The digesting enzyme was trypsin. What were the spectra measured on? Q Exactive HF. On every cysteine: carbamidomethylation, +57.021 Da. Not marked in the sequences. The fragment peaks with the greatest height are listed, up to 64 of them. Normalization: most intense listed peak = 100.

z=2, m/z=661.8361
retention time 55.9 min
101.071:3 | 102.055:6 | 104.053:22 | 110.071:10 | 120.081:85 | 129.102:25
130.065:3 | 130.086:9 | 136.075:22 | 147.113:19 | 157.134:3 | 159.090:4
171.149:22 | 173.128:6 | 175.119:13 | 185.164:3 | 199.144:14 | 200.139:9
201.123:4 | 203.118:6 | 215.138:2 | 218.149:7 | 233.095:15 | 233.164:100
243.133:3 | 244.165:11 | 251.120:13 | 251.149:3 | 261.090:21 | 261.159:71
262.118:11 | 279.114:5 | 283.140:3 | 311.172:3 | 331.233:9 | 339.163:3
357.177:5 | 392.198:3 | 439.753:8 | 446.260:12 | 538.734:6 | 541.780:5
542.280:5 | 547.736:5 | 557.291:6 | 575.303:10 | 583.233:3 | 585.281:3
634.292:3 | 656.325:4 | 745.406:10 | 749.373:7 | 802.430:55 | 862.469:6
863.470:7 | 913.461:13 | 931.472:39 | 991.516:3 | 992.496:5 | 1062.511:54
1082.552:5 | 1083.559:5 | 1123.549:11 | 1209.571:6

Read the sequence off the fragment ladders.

The uncharged mass of the precursor at m/z 661.8361 (2+) is 1321.658 Da.

Series: y; read from: C-terminus; start: water plus a proton (19.018):
y1 147.113: +128.095 = K
y2 218.149: +71.036 = A
y3 331.233: +113.084 = L/I
y4 446.260: +115.027 = D
y5 575.303: +129.043 = E
y7 745.406: +170.103 = tentatively A + V, or G + L/I, order unknown
y8 802.430: +57.024 = G
y9 931.472: +129.042 = E
y10 1062.511: +131.039 = M
y11 1209.571: +147.060 = F
Gap from the last y ion to MH+: 113.09 = L/I

The b ions, taken from the N-terminus, build up from a proton (1.007):
b2 261.159: +260.152 = tentatively F + L/I, order unknown
b3 392.198: +131.039 = M

Sequence with mass gaps: LFMEG[gap 170.103]EDLAK. Any L could be I.

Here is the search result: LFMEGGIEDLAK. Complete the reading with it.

The gap of 170.103 is GI, calculated 170.106.
The whole peptide comes to 1321.659 Da, against 1321.658 measured.

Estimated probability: 0.99
Interpreted peaks: 147.113 y(1); 218.149 y(2); 331.233 y(3); 446.260 y(4); 575.303 y(5); 745.406 y(7); 802.430 y(8); 931.472 y(9); 1062.511 y(10); 1209.571 y(11); 261.159 b(2); 392.198 b(3); 129.102 y(1)-H2O; 130.086 y(1)-NH3; 200.139 y(2)-H2O; 201.123 y(2)-NH3; 557.291 y(5)-H2O; 913.461 y(9)-H2O; 233.164 a(2); 215.138 IE-CO internal; 233.095 ME-CO internal; 243.133 IE internal; 251.120 FM-CO internal; 261.090 ME internal; 279.114 FM internal; 357.177 EGGI internal; 102.055 imm E; 104.053 imm M; 120.081 imm F